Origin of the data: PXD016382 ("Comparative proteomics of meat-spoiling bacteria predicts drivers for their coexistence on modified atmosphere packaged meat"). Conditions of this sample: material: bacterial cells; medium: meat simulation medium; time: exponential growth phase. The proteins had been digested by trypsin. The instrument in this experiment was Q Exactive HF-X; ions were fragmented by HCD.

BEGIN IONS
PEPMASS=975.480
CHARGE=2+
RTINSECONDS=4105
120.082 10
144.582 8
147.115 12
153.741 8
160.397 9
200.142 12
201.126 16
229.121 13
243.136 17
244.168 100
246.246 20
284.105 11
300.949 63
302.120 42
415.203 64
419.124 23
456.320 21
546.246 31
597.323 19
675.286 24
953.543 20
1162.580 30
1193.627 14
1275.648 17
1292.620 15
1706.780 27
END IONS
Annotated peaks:
147.115,y1 +K
244.168,y2 +P
1162.580,y10
1275.648,y11 +L
302.120,b2 +[Formyl]-SW
415.203,b3 +L
546.246,b4 +M
675.286,b5 +E
1706.780,b14
284.105,b2-H2O
200.142,int AK
243.136,int EL
120.082,F immonium
Putative peptide: [Formyl]-SWLMELAEEQFAKDPK (0.30); or S[Formyl]WLMELAEEQFAKDPK (0.10)
The peaks do not settle the modification site.
Measured neutral mass: 1948.945 Da